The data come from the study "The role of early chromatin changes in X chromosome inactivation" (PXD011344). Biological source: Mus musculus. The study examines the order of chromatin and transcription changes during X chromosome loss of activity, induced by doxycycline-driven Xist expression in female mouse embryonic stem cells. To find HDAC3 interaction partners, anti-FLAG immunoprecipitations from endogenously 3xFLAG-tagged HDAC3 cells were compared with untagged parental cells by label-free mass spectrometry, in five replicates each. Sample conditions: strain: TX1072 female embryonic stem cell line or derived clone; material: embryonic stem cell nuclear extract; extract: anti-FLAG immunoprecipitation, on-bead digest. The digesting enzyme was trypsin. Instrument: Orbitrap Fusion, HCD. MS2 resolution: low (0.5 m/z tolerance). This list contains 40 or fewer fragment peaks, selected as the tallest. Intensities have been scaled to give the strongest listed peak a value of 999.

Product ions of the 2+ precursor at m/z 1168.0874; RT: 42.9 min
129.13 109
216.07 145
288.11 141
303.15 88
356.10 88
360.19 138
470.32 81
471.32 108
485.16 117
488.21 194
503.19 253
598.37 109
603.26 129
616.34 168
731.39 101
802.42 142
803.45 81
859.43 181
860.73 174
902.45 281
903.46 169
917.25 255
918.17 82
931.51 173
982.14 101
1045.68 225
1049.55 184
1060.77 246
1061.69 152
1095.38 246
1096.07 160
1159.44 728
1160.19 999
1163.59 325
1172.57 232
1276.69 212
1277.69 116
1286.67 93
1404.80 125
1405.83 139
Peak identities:
- 129.13: y1-H2O
- 216.07: b2
- 303.15: b3
- 356.10: b4-H2O
- 360.19: y3
- 470.32: y4-H2O
- 471.32: y4-NH3
- 485.16: b5-H2O
- 488.21: y4
- 503.19: b5
- 598.37: b6-H2O
- 603.26: y5
- 616.34: b6
- 731.39: y6
- 802.42: b7
- 803.45: b7 iso1
- 860.73: y14++
- 902.45: y8
- 917.25: y15++
- 931.51: b8
- 1045.68: b18++
- 1049.55: y9
- 1060.77: y18++
- 1159.44: precursor-H2O++
- 1163.59: y10
- 1172.57: b10
- 1276.69: y11
- 1277.69: y11 iso1
- 1286.67: b11
- 1404.80: y12
Likeliest peptide: SQSAEIWEKLNFGNKDQNVK
Estimated probability: 99%
Next best: nothing close
Monoisotopic mass: 2334.1604 Da; Share of listed intensity explained: 70%; Source protein: Arginine/serine-rich coiled-coil protein 2 (Rsrc2, A2RTL5); Location: 290-309; Species: Mus musculus; Order taken from the database: S1-Q2, A4-E5, G13-N14, V19-K20